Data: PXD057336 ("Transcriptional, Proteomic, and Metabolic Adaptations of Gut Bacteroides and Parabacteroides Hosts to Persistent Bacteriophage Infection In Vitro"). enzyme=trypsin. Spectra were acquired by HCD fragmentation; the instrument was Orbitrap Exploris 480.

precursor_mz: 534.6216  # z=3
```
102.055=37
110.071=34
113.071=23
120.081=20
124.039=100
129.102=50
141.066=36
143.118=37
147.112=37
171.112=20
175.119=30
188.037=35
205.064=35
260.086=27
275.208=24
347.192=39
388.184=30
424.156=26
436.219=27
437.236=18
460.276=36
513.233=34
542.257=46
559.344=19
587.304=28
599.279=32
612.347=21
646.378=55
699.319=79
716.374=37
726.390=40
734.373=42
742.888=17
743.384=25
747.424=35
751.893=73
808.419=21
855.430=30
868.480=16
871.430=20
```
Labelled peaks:
  147.112 y1+
  347.192 y3+
  460.276 y4+
  559.344 y5+
  646.378 y6+
  747.424 y7+
  716.374 y13++
  751.893 y14++
  171.112 b2+
  612.347 b6+
  726.390 b7+
  855.430 b8+
  129.102 y1-H2O+
  742.888 y14-H2O++
  743.384 y14-NH3++
  143.118 a2+
  102.055 E immonium
Likeliest peptide: VADRVANETSVIAEK, near certain, 99%
Modified residues: none
Formula: C67H116N20O25
Theoretical neutral mass: 1600.8420 Da
Precursor mass error: +0.6 ppm
Share of listed intensity explained: 44%
Bonds covered: 10 of 14
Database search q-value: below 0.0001
Residues whose order the peaks leave open: D3-A6, A13-E14